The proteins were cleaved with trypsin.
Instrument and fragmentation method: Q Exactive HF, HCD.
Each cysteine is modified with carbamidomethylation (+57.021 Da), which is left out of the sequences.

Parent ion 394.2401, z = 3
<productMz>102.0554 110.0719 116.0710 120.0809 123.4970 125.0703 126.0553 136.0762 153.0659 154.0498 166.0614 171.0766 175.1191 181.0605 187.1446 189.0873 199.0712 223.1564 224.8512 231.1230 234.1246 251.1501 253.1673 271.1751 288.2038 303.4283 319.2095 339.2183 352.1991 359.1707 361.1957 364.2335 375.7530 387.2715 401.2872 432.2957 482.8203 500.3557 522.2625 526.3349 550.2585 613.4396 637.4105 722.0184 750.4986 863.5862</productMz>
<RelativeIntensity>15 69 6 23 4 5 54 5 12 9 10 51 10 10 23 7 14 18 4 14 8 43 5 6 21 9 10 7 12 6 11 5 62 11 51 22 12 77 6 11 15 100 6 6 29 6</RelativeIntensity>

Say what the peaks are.
102.0554 [a1] | 110.0719 [H immonium] | 189.0873 [a2] | 199.0712 [b2-H2O] | 223.1564 [int LH-CO] | 251.1501 [int LH] | 271.1751 [y2-NH3] | 288.2038 [y2] | 352.1991 [int TLH] | 364.2335 [int LHL] | 375.7530 [y6^2] | 401.2872 [y3] | 432.2957 [y7^2] | 482.8203 [y8^2] | 500.3557 [y4] | 526.3349 [y9^2] | 550.2585 [b5-H2O] | 613.4396 [y5] | 750.4986 [y6] | 863.5862 [y7]

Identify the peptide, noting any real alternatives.
ESTLHLVLRL (near certain)

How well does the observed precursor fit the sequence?
That is an error of +0.8 ppm, since the calculated m/z is 394.2398.

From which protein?
Ubiquitin-ribosomal protein eL40 fusion protein (UBA52, P62987), residues 64 to 73 (shared; other genes: 3).

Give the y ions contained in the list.
y2, y3, y4, y5, y6, y7, y8 and y9.

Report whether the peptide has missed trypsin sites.
1, after R9.